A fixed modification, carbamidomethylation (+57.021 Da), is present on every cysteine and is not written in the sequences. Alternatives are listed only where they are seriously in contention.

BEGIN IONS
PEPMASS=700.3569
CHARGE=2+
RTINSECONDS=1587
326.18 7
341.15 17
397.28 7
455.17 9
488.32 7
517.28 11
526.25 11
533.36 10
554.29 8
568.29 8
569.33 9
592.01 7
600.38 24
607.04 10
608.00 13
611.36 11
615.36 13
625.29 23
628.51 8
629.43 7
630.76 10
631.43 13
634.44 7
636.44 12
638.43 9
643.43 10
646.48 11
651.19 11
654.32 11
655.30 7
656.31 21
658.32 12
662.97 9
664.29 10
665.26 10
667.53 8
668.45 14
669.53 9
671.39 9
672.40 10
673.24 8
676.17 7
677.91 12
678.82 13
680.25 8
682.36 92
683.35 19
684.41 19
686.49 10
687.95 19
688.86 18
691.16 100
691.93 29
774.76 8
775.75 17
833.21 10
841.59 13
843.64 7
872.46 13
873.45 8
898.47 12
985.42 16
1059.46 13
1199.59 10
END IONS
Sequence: TVTLSDVNDNPPK (high)
Modified residues: none
Elemental formula: C59H98N16O23
Error: +0.1 ppm
Matched intensity: 25%
Backbone bonds with an ion: 6 of 12
Order not fixed by the main ion series: T1-V2, T3-L4, D6-V7, N8-D9, P11-K13
Fragment ions: y3 at 341.15 | b4-H2O at 397.28 | y4 at 455.17 | y11++ at 600.38 | y6 at 684.41 | prec-H2O++ at 691.16 | y8 at 898.47 | y9 at 985.42 | b10 at 1059.46 | y11 at 1199.59

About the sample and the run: Sample details: run type: standard; material: synthetic tryptic peptide pool. Precursors were fragmented using CID; instrument: Orbitrap Fusion ETD. Fragment m/z values are accurate only to about 0.5. Origin: chemical peptide synthesis.